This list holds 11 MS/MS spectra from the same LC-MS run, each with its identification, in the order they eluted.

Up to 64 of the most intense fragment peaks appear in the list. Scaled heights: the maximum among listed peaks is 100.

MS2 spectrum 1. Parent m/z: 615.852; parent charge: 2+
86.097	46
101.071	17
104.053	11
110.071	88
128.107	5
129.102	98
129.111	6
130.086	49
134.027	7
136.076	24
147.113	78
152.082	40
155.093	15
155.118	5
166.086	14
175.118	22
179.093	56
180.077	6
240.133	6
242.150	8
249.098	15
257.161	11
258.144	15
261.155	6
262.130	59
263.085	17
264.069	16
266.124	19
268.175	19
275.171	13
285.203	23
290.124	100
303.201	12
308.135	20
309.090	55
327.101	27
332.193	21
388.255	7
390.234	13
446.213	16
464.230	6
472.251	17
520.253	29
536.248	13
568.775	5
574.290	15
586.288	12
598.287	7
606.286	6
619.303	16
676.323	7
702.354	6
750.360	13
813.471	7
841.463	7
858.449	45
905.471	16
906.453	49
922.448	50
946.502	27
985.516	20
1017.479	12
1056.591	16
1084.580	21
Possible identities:
- KRPMSQISGVK	almost certain, 99%
Calculated monoisotopic mass: 1229.6914 Da; Protein's organism: Mus musculus; Measured neutral mass: 1229.689 Da
Peak assignments: 86.097 is imm L/I; 101.071 is imm Q; 104.053 is imm M; 129.102 is y1-H2O; 130.086 is y1-NH3; 147.113 is y1; 240.133 is internal-ISG-H2O; 258.144 is internal-ISG; 268.175 is b2-NH3; 285.203 is b2; 303.201 is y3; 390.234 is y4; 813.471 is a7; 841.463 is b7; 946.502 is y9; 985.516 is b9; 1056.591 is a10; 1084.580 is b10

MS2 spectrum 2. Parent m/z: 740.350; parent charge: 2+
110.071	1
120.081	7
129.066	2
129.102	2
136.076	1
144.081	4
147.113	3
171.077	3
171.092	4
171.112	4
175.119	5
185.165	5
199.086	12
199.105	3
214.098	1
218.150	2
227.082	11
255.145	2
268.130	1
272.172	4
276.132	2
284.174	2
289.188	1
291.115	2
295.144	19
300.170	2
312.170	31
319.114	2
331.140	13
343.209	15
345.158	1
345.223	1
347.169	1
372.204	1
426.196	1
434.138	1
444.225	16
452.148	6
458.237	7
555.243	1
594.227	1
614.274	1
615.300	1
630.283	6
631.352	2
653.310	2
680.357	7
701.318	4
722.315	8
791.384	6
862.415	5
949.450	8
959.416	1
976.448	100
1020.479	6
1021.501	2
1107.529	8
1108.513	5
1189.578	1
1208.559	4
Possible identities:
- SSPTSASAC(+57.02)GTQGLR	highly likely, 90%
Calculated monoisotopic mass: 1478.6784 Da; Protein's organism: Mus musculus; Measured neutral mass: 1478.685 Da
Peak assignments: 175.119 is y1; 345.223 is y3; 631.352 is y6; 653.310 is y13++; 791.384 is y7; 862.415 is y8; 949.450 is y9; 1020.479 is y10; 1107.529 is y11; 1208.559 is y12

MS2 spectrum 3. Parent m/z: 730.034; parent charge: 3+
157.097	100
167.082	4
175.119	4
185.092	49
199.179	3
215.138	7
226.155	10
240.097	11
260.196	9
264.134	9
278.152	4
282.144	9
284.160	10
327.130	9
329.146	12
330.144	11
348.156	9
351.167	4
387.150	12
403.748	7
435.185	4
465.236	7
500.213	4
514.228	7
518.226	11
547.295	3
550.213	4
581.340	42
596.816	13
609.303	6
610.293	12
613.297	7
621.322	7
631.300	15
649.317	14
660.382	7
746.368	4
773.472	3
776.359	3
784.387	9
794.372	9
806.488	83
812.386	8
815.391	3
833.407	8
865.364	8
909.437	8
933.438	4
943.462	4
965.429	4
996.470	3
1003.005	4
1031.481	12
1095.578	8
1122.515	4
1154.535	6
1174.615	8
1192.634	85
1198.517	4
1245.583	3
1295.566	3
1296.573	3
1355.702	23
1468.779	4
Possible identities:
- SPPSYSTLYPSSDPKPSHLK	highly likely, 90%
Calculated monoisotopic mass: 2187.0848 Da; Protein's organism: Mus musculus; Measured neutral mass: 2187.080 Da
Peak assignments: 157.097 is a2; 167.082 is b2-H2O; 185.092 is b2; 215.138 is internal-TL; 226.155 is internal-PK; 260.196 is y2; 264.134 is b3-H2O; 282.144 is b3; 330.144 is internal-PSY-H2O; 348.156 is internal-PSY; 351.167 is b4-H2O; 387.150 is internal-PSSD; 403.748 is y7++; 435.185 is internal-PSYS; 465.236 is internal-YSTL; 514.228 is b5-H2O; 547.295 is internal-PKPSH; 581.340 is y5; 596.816 is y11++; 649.317 is internal-PSYSTL; 660.382 is internal-PKPSHL; 806.488 is y7; 815.391 is b8-H2O; 833.407 is b8; 996.470 is b9; 1095.578 is y10; 1174.615 is y11-H2O; 1192.634 is y11; 1355.702 is y12; 1468.779 is y13

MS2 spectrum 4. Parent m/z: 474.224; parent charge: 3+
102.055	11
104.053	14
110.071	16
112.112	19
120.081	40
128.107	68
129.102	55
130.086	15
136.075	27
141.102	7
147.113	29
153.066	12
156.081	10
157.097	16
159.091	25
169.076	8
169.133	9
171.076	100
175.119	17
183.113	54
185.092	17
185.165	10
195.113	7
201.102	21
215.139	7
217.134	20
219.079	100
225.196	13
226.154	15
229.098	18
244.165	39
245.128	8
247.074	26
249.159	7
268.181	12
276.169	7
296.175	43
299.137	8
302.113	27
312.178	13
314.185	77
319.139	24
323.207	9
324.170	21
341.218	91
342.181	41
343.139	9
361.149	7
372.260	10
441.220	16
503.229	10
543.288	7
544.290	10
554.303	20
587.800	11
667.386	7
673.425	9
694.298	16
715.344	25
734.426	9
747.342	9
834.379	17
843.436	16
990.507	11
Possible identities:
- DMSPFKGDMAPPK	almost certain, 99%
Calculated monoisotopic mass: 1419.6527 Da; Protein's organism: Mus musculus; Measured neutral mass: 1419.650 Da
Peak assignments: 104.053 is imm M; 120.081 is imm F; 129.102 is y1-H2O; 130.086 is y1-NH3; 147.113 is y1; 219.079 is a2; 226.154 is y2-H2O; 244.165 is y2; 247.074 is b2; 323.207 is y3-H2O; 341.218 is y3; 587.800 is y11++; 715.344 is y7; 843.436 is y8; 990.507 is y9

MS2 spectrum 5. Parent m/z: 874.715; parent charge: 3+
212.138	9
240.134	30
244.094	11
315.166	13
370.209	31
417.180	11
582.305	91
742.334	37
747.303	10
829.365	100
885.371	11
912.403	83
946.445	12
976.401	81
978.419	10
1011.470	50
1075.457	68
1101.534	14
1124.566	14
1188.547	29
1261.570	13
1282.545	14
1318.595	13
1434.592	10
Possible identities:
- GSLGMDQGDDKSNELVM(+15.99)SC(+57.02)PYFR	highly likely, 90%
Calculated monoisotopic mass: 2621.1196 Da; Protein's organism: Mus musculus; Measured neutral mass: 2621.123 Da
Peak assignments: 240.134 is b3-H2O; 244.094 is internal-DQ; 315.166 is b4; 417.180 is internal-LGMD; 582.305 is y4; 742.334 is y5; 829.365 is y6; 912.403 is y7-CH4SO; 976.401 is y7; 1011.470 is y8-CH4SO; 1075.457 is y8; 1188.547 is y9; 1434.592 is b14

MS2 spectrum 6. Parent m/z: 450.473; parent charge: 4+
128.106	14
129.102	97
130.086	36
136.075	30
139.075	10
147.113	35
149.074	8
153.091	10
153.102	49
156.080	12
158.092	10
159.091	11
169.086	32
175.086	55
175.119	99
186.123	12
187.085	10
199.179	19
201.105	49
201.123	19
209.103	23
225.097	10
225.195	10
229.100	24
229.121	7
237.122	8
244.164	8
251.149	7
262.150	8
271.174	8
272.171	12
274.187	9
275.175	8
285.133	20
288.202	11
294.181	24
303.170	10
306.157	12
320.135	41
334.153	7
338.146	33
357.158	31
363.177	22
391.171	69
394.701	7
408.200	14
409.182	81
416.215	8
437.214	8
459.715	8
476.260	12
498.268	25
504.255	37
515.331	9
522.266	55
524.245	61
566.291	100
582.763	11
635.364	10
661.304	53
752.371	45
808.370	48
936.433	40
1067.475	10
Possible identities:
- EAHAILPMQFHSFDR	almost certain, 99%
Calculated monoisotopic mass: 1797.8621 Da; Protein's organism: Mus musculus; Measured neutral mass: 1797.863 Da
Peak assignments: 158.092 is y1-NH3; 175.119 is y1; 320.135 is b3-H2O; 338.146 is b3; 357.158 is internal-PMQ; 391.171 is b4-H2O; 409.182 is b4; 437.214 is y3; 459.715 is y7-H2O++; 504.255 is b5-H2O; 522.266 is b5; 524.245 is y4; 582.763 is y9++; 661.304 is y5; 808.370 is y6; 936.433 is y7; 1067.475 is y8

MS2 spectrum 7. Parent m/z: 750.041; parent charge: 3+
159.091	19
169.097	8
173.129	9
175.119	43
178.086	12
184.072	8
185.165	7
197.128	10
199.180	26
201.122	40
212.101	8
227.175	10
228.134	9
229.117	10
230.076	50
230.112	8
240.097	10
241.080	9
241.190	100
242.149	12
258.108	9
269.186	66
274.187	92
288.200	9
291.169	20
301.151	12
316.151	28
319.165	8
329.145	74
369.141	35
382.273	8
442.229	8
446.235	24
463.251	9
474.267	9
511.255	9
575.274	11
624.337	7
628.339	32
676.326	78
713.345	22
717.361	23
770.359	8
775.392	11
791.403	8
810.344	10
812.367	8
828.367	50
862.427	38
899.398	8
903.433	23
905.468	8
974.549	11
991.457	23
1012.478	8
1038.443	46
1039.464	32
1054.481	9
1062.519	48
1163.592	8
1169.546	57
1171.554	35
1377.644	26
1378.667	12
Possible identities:
- NDVITVQTPAFAESVTEGDVR	almost certain, 99%
Calculated monoisotopic mass: 2247.1019 Da; Protein's organism: Mus musculus; Measured neutral mass: 2247.101 Da
Peak assignments: 175.119 is y1; 230.076 is b2; 274.187 is y2; 301.151 is a3; 316.151 is internal-ESV; 329.145 is b3; 442.229 is b4; 446.235 is y4; 575.274 is y5; 624.337 is b6-H2O; 676.326 is y6; 775.392 is y7; 862.427 is y8; 991.457 is y9

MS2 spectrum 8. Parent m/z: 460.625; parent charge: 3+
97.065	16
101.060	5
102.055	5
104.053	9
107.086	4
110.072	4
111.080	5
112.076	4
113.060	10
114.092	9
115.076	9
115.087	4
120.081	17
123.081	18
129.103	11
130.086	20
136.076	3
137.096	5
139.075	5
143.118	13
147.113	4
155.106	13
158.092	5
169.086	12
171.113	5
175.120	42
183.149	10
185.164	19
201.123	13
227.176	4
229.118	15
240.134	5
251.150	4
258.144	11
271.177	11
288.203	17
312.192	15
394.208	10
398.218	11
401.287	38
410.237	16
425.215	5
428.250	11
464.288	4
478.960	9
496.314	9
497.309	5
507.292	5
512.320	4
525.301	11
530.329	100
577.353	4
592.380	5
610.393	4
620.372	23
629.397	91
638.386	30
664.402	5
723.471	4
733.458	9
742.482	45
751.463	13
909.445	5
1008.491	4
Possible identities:
- EKGLPILVELLR	almost certain, 99%
Calculated monoisotopic mass: 1378.8548 Da; Measured neutral mass: 1378.853 Da
Peak assignments: 102.055 is a1; 143.118 is internal-GL-CO; 158.092 is y1-NH3; 171.113 is internal-GL; 175.120 is y1; 201.123 is internal-VE-CO; 227.176 is internal-IL; 229.118 is internal-VE; 240.134 is b2-H2O; 258.144 is b2; 271.177 is y2-NH3; 288.203 is y2; 401.287 is y3; 410.237 is b4-H2O; 428.250 is b4; 497.309 is a5; 507.292 is b5-H2O; 512.320 is y4-H2O; 525.301 is b5; 530.329 is y4; 610.393 is a6; 620.372 is b6-H2O; 629.397 is y5; 638.386 is b6; 723.471 is a7; 733.458 is b7-H2O; 742.482 is y6; 751.463 is b7

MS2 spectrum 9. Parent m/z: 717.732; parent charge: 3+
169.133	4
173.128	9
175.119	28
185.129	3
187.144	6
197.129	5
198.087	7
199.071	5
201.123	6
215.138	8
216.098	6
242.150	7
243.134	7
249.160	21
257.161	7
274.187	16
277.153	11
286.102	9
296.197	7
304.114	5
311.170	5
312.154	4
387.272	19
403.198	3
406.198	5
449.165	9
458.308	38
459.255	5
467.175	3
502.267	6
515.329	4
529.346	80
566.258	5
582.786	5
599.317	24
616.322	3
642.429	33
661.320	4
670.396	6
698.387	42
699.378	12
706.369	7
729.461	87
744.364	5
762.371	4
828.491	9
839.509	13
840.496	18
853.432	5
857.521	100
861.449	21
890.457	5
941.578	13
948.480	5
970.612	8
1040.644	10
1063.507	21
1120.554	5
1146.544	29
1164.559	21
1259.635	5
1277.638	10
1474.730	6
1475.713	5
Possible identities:
- YLEYLEDGKVLEALQVLR	highly likely, 90%
Calculated monoisotopic mass: 2150.1623 Da; Protein's organism: Mus musculus; Measured neutral mass: 2150.174 Da
Peak assignments: 175.119 is y1; 249.160 is a2; 277.153 is b2; 387.272 is y3; 406.198 is b3; 515.329 is y4; 762.371 is b13++; 828.491 is y7; 941.578 is y8; 1040.644 is y9
Probably mixed in: QYKPVVYSNTIQSLAAIVR (3+), giving 274.187 is y2; 458.308 is y4; 529.346 is y5; 642.429 is y6; 729.461 is y7; 857.521 is y8

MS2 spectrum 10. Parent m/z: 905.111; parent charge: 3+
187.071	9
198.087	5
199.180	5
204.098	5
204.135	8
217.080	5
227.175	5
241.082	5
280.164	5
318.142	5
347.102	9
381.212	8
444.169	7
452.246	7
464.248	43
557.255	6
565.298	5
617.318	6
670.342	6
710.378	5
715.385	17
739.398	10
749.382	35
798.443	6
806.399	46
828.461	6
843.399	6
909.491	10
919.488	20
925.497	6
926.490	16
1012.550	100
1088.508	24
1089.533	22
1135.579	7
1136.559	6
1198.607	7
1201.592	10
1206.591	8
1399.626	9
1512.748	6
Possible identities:
- VTNGELLAQYM(+15.99)AEAASELGPSTPYGK	highly likely, 90%
Calculated monoisotopic mass: 2712.2953 Da; Protein's organism: Mus musculus; Measured neutral mass: 2712.311 Da
Peak assignments: 204.135 is y2; 318.142 is internal-PYG; 464.248 is y4; 565.298 is y5; 710.378 is b7-NH3; 749.382 is y7; 798.443 is b8; 806.399 is y8; 919.488 is y9; 926.490 is b9; 1135.579 is y11; 1206.591 is y12

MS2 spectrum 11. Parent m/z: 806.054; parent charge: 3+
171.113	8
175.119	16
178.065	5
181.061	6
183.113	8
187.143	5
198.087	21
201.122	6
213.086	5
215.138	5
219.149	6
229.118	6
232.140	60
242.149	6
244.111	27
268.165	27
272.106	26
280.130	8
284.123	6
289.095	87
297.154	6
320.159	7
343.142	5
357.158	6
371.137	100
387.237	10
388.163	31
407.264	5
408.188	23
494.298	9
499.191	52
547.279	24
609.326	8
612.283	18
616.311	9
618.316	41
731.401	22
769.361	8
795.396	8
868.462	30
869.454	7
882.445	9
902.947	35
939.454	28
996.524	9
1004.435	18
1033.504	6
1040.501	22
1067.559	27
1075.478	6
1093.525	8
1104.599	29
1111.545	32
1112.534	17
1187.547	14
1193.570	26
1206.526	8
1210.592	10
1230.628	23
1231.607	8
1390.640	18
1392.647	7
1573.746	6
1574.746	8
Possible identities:
- (-17.03)-QVC(+57.02)QLPGLFC(+57.02)YAQHIASIDGR	almost certain, 99%
Calculated monoisotopic mass: 2415.1464 Da; Protein's organism: Mus musculus; Measured neutral mass: 2415.140 Da
Peak assignments: 171.113 is internal-GL; 175.119 is y1; 183.113 is a2; 201.122 is internal-SI; 229.118 is internal-ID; 232.140 is y2; 242.149 is internal-QL; 268.165 is internal-LPG; 289.095 is internal-C(+57.02)Q; 343.142 is a3; 371.137 is b3; 388.163 is internal-VC(+57.02)Q; 499.191 is b4; 547.279 is y5; 612.283 is b5; 618.316 is y6; 731.401 is y7; 769.361 is y13++; 868.462 is y8; 902.947 is y16++; 996.524 is y9; 1067.559 is y10; 1112.534 is b20-H2O++; 1230.628 is y11; 1390.640 is y12

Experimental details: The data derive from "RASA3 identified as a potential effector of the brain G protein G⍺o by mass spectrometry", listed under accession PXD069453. The sample was prepared from Mus musculus. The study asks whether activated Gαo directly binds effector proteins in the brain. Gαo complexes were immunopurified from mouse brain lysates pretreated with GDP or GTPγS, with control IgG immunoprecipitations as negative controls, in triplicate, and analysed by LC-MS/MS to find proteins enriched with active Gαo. Sample conditions: material: whole brain lysate immunoprecipitate; treatment: anti-Gαo IP, GDP; dose: 100 µM nucleotide; extract: gel plug in-gel tryptic digest. Proteolysis was carried out with trypsin. Measurements were performed with Q Exactive Plus as the instrument.